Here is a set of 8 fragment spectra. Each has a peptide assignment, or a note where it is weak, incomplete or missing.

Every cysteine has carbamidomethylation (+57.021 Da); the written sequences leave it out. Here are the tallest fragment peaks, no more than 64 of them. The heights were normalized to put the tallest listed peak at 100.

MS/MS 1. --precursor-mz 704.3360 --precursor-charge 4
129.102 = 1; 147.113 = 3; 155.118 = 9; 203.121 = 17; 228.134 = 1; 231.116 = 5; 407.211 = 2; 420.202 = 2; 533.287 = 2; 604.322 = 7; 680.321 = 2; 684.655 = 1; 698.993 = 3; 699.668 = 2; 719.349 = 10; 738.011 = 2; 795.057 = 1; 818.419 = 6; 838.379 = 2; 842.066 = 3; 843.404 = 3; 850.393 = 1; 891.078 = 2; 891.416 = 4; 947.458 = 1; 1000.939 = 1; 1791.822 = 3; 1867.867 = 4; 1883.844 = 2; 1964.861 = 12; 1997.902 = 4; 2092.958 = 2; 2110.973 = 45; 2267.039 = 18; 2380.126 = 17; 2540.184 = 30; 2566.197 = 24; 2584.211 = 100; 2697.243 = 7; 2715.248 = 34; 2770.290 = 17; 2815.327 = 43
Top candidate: VMGFIGGTSDRPAPISDKEVDAIMNR plus a calcium ion in place of two protons (+37.947 Da), site not determined
Match probability: 40%
Other possibilities: another sequence or form (60%)
Measured neutral mass: 2813.315 Da
Assignments:
129.102 = 1 "?"; 147.113 = 3 "?"; 155.118 = 9 "?"; 203.121 = 17 "a2"; 228.134 = 1 "int IGG"; 231.116 = 5 "b2"; 407.211 = 2 "?"; 420.202 = 2 "y3"; 533.287 = 2 "y4"; 604.322 = 7 "y5"; 680.321 = 2 "?"; 684.655 = 1 "y18 3+"; 698.993 = 3 "?"; 699.668 = 2 "?"; 719.349 = 10 "y6"; 738.011 = 2 "?"; 795.057 = 1 "?"; 818.419 = 6 "y7"; 838.379 = 2 "?"; 842.066 = 3 "?"; 843.404 = 3 "?"; 850.393 = 1 "?"; 891.078 = 2 "?"; 891.416 = 4 "?"; 947.458 = 1 "y8"; 1000.939 = 1 "?"; 1791.822 = 3 "?"; 1867.867 = 4 "b18"; 1883.844 = 2 "?"; 1964.861 = 12 "?"; 1997.902 = 4 "?"; 2092.958 = 2 "?"; 2110.973 = 45 "?"; 2267.039 = 18 "y21"; 2380.126 = 17 "y22"; 2540.184 = 30 "?"; 2566.197 = 24 "y24-H2O"; 2584.211 = 100 "y24"; 2697.243 = 7 "y25-H2O"; 2715.248 = 34 "y25"; 2770.290 = 17 "?"; 2815.327 = 43 "?"

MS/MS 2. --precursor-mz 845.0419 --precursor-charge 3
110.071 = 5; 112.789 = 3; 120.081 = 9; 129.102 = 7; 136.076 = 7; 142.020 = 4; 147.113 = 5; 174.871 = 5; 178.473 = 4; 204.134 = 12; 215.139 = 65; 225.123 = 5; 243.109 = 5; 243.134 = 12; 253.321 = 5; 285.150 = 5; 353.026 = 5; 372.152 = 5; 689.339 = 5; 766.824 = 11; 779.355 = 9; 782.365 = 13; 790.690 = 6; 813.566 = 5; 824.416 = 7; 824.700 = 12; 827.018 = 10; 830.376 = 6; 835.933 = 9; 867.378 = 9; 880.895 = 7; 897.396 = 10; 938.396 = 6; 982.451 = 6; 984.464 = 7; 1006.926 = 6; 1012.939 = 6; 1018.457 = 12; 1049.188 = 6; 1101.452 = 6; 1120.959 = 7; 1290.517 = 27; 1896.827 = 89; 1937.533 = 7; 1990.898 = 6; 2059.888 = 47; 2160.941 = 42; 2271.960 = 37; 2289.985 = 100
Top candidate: QGADNEAM[+15.9949]DSHNTDSLDARRAGGK selected as M+1
Match probability: 60%
Other possibilities: another sequence or form (40%)
Measured neutral mass: 2532.104 Da (M+1 peak)
Assignments:
110.071 = 5 "imm(H)"; 112.789 = 3 "?"; 120.081 = 9 "?"; 129.102 = 7 "y1-H2O"; 136.076 = 7 "?"; 142.020 = 4 "?"; 147.113 = 5 "y1"; 174.871 = 5 "?"; 178.473 = 4 "?"; 204.134 = 12 "y2"; 215.139 = 65 "?"; 225.123 = 5 "?"; 243.109 = 5 "?"; 243.134 = 12 "?"; 253.321 = 5 "?"; 285.150 = 5 "?"; 353.026 = 5 "?"; 372.152 = 5 "b4"; 689.339 = 5 "?"; 766.824 = 11 "?"; 779.355 = 9 "?"; 782.365 = 13 "?"; 790.690 = 6 "?"; 813.566 = 5 "?"; 824.416 = 7 "?"; 824.700 = 12 "?"; 827.018 = 10 "?"; 830.376 = 6 "?"; 835.933 = 9 "?"; 867.378 = 9 "?"; 880.895 = 7 "?"; 897.396 = 10 "?"; 938.396 = 6 "?"; 982.451 = 6 "?"; 984.464 = 7 "?"; 1006.926 = 6 "?"; 1012.939 = 6 "?"; 1018.457 = 12 "?"; 1049.188 = 6 "?"; 1101.452 = 6 "?"; 1120.959 = 7 "?"; 1290.517 = 27 "?"; 1896.827 = 89 "?"; 1937.533 = 7 "?"; 1990.898 = 6 "?"; 2059.888 = 47 "?"; 2160.941 = 42 "?"; 2271.960 = 37 "b21"; 2289.985 = 100 "?"

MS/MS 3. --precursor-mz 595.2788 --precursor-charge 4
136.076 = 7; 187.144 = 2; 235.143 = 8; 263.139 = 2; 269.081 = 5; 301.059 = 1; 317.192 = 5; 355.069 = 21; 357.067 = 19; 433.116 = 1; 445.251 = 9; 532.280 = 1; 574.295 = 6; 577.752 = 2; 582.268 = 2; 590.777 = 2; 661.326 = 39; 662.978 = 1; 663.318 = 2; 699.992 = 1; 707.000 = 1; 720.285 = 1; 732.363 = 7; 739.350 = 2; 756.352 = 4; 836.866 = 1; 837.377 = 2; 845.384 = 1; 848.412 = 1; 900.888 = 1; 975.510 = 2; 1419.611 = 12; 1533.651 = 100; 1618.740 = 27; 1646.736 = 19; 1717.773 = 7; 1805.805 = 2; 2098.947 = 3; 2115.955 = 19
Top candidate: YVESQVYQGVVENLASEQAAR with a calcium ion in place of two protons (+37.947 Da); the site is not settled
Match probability: 40%
Other possibilities: another sequence or form (60%)
Measured neutral mass: 2377.086 Da
Assignments:
136.076 = 7 "imm(Y)"; 187.144 = 2 "?"; 235.143 = 8 "a2"; 263.139 = 2 "b2"; 269.081 = 5 "?"; 301.059 = 1 "?"; 317.192 = 5 "y3"; 355.069 = 21 "?"; 357.067 = 19 "?"; 433.116 = 1 "?"; 445.251 = 9 "y4"; 532.280 = 1 "?"; 574.295 = 6 "y5"; 577.752 = 2 "?"; 582.268 = 2 "?"; 590.777 = 2 "parent-H2O 4+"; 661.326 = 39 "y6"; 662.978 = 1 "?"; 663.318 = 2 "?"; 699.992 = 1 "?"; 707.000 = 1 "?"; 720.285 = 1 "?"; 732.363 = 7 "y7"; 739.350 = 2 "?"; 756.352 = 4 "?"; 836.866 = 1 "?"; 837.377 = 2 "?"; 845.384 = 1 "?"; 848.412 = 1 "?"; 900.888 = 1 "?"; 975.510 = 2 "?"; 1419.611 = 12 "b12"; 1533.651 = 100 "b13"; 1618.740 = 27 "a14"; 1646.736 = 19 "b14"; 1717.773 = 7 "b15"; 1805.805 = 2 "?"; 2098.947 = 3 "y19-NH3"; 2115.955 = 19 "y19"

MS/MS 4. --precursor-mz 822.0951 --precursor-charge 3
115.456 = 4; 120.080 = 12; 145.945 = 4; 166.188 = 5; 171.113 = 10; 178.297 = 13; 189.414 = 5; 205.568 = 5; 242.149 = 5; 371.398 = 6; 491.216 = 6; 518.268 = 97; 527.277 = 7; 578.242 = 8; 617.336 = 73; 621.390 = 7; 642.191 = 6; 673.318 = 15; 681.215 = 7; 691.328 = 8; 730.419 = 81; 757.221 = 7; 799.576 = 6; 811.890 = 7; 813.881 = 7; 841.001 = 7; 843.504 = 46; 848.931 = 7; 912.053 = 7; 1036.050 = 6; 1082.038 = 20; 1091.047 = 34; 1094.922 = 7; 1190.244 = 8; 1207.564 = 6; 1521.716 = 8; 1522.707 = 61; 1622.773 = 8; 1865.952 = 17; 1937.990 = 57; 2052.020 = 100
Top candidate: VALQDAGLSVSDINDVILVGGQTR with an aluminium ion in place of three protons (+23.958 Da) (unlocalised)
Match probability: 40%
Other possibilities: another sequence or form (60%)
Measured neutral mass: 2463.263 Da
Assignments:
115.456 = 4 "?"; 120.080 = 12 "?"; 145.945 = 4 "?"; 166.188 = 5 "?"; 171.113 = 10 "b2"; 178.297 = 13 "?"; 189.414 = 5 "?"; 205.568 = 5 "?"; 242.149 = 5 "int LQ"; 371.398 = 6 "?"; 491.216 = 6 "?"; 518.268 = 97 "y5"; 527.277 = 7 "b5"; 578.242 = 8 "?"; 617.336 = 73 "y6"; 621.390 = 7 "?"; 642.191 = 6 "?"; 673.318 = 15 "?"; 681.215 = 7 "?"; 691.328 = 8 "?"; 730.419 = 81 "y7"; 757.221 = 7 "?"; 799.576 = 6 "?"; 811.890 = 7 "?"; 813.881 = 7 "?"; 841.001 = 7 "?"; 843.504 = 46 "y8"; 848.931 = 7 "y16 2+"; 912.053 = 7 "?"; 1036.050 = 6 "?"; 1082.038 = 20 "y21-H2O 2+"; 1091.047 = 34 "y21 2+"; 1094.922 = 7 "?"; 1190.244 = 8 "?"; 1207.564 = 6 "?"; 1521.716 = 8 "?"; 1522.707 = 61 "b15"; 1622.773 = 8 "?"; 1865.952 = 17 "?"; 1937.990 = 57 "y19"; 2052.020 = 100 "?"

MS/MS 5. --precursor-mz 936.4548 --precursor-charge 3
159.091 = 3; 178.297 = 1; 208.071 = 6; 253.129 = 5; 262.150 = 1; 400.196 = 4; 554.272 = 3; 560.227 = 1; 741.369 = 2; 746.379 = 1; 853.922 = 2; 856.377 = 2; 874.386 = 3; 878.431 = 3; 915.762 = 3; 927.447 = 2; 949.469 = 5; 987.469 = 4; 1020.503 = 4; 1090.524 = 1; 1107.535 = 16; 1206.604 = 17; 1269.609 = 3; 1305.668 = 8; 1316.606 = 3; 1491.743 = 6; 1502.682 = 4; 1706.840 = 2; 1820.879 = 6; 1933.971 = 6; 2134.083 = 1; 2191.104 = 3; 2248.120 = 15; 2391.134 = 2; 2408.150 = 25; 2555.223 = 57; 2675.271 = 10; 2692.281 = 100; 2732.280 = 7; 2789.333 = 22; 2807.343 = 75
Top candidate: NWVMIPHVTHFDKTDITDLEAFR with a sodium ion in place of a proton (+21.982 Da) (unlocalised)
Match probability: 35%
Other possibilities: another sequence or form (65%)
Measured neutral mass: 2806.343 Da
Assignments:
159.091 = 3 "imm(W)"; 178.297 = 1 "?"; 208.071 = 6 "?"; 253.129 = 5 "?"; 262.150 = 1 "?"; 400.196 = 4 "b3"; 554.272 = 3 "?"; 560.227 = 1 "?"; 741.369 = 2 "b6"; 746.379 = 1 "?"; 853.922 = 2 "b14 2+"; 856.377 = 2 "y7-NH3"; 874.386 = 3 "?"; 878.431 = 3 "b7"; 915.762 = 3 "?"; 927.447 = 2 "?"; 949.469 = 5 "?"; 987.469 = 4 "?"; 1020.503 = 4 "?"; 1090.524 = 1 "?"; 1107.535 = 16 "?"; 1206.604 = 17 "?"; 1269.609 = 3 "?"; 1305.668 = 8 "?"; 1316.606 = 3 "?"; 1491.743 = 6 "?"; 1502.682 = 4 "?"; 1706.840 = 2 "b14"; 1820.879 = 6 "?"; 1933.971 = 6 "?"; 2134.083 = 1 "?"; 2191.104 = 3 "?"; 2248.120 = 15 "?"; 2391.134 = 2 "y20-NH3"; 2408.150 = 25 "y20"; 2555.223 = 57 "?"; 2675.271 = 10 "y22-H2O"; 2692.281 = 100 "?"; 2732.280 = 7 "?"; 2789.333 = 22 "?"; 2807.343 = 75 "parent"

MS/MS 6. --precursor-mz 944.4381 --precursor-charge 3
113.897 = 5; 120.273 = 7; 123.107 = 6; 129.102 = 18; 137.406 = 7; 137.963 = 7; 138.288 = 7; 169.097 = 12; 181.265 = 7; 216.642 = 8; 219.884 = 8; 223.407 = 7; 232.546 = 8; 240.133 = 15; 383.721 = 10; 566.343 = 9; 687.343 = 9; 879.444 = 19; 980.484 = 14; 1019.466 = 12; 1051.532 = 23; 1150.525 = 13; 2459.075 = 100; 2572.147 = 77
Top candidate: KMLDASHVVVFCAKTAMDDAWLER plus a calcium ion in place of two protons (+37.947 Da), site not determined
Match probability: 40%
Other possibilities: another sequence or form (60%)
Measured neutral mass: 2830.292 Da
Assignments:
113.897 = 5 "?"; 120.273 = 7 "?"; 123.107 = 6 "?"; 129.102 = 18 "?"; 137.406 = 7 "?"; 137.963 = 7 "?"; 138.288 = 7 "?"; 169.097 = 12 "?"; 181.265 = 7 "?"; 216.642 = 8 "?"; 219.884 = 8 "?"; 223.407 = 7 "?"; 232.546 = 8 "?"; 240.133 = 15 "?"; 383.721 = 10 "?"; 566.343 = 9 "?"; 687.343 = 9 "?"; 879.444 = 19 "?"; 980.484 = 14 "?"; 1019.466 = 12 "b9"; 1051.532 = 23 "?"; 1150.525 = 13 "?"; 2459.075 = 100 "y21"; 2572.147 = 77 "y22"

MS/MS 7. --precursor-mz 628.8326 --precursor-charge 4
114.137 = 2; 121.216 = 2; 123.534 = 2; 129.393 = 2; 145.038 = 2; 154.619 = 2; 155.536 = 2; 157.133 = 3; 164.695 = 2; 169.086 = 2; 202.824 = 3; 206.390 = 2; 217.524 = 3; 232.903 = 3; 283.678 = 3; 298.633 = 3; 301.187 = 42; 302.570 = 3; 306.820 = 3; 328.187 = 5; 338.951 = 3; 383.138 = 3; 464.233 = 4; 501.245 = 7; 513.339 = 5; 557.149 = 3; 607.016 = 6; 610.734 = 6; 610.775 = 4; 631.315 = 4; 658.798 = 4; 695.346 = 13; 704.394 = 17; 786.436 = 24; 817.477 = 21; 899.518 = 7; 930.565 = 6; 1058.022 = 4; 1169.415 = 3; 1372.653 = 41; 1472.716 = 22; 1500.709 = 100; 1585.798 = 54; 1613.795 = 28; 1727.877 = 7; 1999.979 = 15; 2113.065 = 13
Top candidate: AIQQQIENPLAQQILSGELVPGK + a calcium ion in place of two protons (+37.947 Da) (site open)
Match probability: 40%
Other possibilities: another sequence or form (60%)
Measured neutral mass: 2511.301 Da
Assignments:
114.137 = 2 "?"; 121.216 = 2 "?"; 123.534 = 2 "?"; 129.393 = 2 "?"; 145.038 = 2 "?"; 154.619 = 2 "?"; 155.536 = 2 "?"; 157.133 = 3 "a2"; 164.695 = 2 "?"; 169.086 = 2 "?"; 202.824 = 3 "?"; 206.390 = 2 "?"; 217.524 = 3 "?"; 232.903 = 3 "?"; 283.678 = 3 "?"; 298.633 = 3 "?"; 301.187 = 42 "y3"; 302.570 = 3 "?"; 306.820 = 3 "?"; 328.187 = 5 "?"; 338.951 = 3 "?"; 383.138 = 3 "?"; 464.233 = 4 "?"; 501.245 = 7 "?"; 513.339 = 5 "y5"; 557.149 = 3 "?"; 607.016 = 6 "?"; 610.734 = 6 "?"; 610.775 = 4 "?"; 631.315 = 4 "?"; 658.798 = 4 "?"; 695.346 = 13 "?"; 704.394 = 17 "?"; 786.436 = 24 "y8"; 817.477 = 21 "?"; 899.518 = 7 "y9"; 930.565 = 6 "?"; 1058.022 = 4 "?"; 1169.415 = 3 "?"; 1372.653 = 41 "b12"; 1472.716 = 22 "a13"; 1500.709 = 100 "b13"; 1585.798 = 54 "a14"; 1613.795 = 28 "b14"; 1727.877 = 7 "?"; 1999.979 = 15 "b18"; 2113.065 = 13 "b19"

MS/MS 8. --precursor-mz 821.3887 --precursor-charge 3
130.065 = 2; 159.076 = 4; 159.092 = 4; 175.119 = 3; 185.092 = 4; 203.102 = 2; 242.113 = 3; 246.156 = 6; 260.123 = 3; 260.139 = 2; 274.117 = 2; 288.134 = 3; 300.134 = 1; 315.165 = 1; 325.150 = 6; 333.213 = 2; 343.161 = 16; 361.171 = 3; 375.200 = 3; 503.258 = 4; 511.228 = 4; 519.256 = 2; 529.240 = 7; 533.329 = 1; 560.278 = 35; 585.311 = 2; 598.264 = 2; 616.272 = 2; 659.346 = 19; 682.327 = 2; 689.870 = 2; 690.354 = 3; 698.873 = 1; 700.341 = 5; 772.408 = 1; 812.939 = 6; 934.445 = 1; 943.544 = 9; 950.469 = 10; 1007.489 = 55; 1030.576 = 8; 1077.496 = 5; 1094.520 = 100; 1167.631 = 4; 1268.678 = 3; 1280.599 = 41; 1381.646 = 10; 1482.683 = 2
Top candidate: GLFDAVDLFCESVGFNVAQSER selected as M+2
Match probability: 55%
Other possibilities: another sequence or form (45%)
Measured neutral mass: 2461.144 Da (M+2 peak)
Assignments:
130.065 = 2 "?"; 159.076 = 4 "?"; 159.092 = 4 "?"; 175.119 = 3 "y1"; 185.092 = 4 "?"; 203.102 = 2 "?"; 242.113 = 3 "?"; 246.156 = 6 "?"; 260.123 = 3 "?"; 260.139 = 2 "?"; 274.117 = 2 "?"; 288.134 = 3 "?"; 300.134 = 1 "?"; 315.165 = 1 "?"; 325.150 = 6 "?"; 333.213 = 2 "?"; 343.161 = 16 "?"; 361.171 = 3 "?"; 375.200 = 3 "?"; 503.258 = 4 "?"; 511.228 = 4 "?"; 519.256 = 2 "y4"; 529.240 = 7 "?"; 533.329 = 1 "?"; 560.278 = 35 "?"; 585.311 = 2 "b6-H2O"; 598.264 = 2 "?"; 616.272 = 2 "?"; 659.346 = 19 "?"; 682.327 = 2 "?"; 689.870 = 2 "?"; 690.354 = 3 "?"; 698.873 = 1 "?"; 700.341 = 5 "?"; 772.408 = 1 "?"; 812.939 = 6 "?"; 934.445 = 1 "?"; 943.544 = 9 "?"; 950.469 = 10 "y8"; 1007.489 = 55 "y9"; 1030.576 = 8 "?"; 1077.496 = 5 "?"; 1094.520 = 100 "?"; 1167.631 = 4 "?"; 1268.678 = 3 "?"; 1280.599 = 41 "?"; 1381.646 = 10 "?"; 1482.683 = 2 "y13"

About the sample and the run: The protein sample was treated with trypsin for digestion. Instrument used: Orbitrap Fusion Lumos. Fragments with a clear isotope pattern were recalculated as singly charged ions.